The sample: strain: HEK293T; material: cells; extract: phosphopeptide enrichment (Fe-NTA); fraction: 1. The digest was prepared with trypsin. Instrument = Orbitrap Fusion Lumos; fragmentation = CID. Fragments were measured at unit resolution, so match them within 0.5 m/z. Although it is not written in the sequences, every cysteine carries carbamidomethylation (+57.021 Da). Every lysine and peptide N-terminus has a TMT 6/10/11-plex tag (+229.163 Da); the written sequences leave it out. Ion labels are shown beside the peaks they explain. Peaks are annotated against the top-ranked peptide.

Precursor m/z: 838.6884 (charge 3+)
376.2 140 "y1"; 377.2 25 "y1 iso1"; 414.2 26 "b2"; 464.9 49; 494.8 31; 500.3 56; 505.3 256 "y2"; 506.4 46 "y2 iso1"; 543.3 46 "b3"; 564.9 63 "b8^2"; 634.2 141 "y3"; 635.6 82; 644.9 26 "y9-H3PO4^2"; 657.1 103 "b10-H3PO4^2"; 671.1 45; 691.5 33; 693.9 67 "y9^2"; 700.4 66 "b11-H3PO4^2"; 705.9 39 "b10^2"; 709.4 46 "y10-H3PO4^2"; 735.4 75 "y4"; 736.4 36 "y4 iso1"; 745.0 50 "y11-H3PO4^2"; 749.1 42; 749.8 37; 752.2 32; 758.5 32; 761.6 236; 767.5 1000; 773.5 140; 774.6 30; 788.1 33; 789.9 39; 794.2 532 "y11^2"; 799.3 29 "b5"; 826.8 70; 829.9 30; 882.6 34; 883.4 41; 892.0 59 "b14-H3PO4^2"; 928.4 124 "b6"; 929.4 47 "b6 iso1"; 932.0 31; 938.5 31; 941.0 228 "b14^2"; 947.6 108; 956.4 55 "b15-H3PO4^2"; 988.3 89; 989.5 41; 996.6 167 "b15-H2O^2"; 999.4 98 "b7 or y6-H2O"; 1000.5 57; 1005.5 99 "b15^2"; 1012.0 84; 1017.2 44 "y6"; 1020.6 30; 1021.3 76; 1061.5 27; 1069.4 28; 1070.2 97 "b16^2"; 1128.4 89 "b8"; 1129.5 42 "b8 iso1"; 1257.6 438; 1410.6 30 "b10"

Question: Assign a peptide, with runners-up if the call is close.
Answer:
* ALEQQEAES[Phospho]DSS[Phospho]DTEEK (very likely)
* ALEQQEAES[Phospho]DS[Phospho]SDTEEK (long shot)
Too few site-determining ions to place the modification firmly.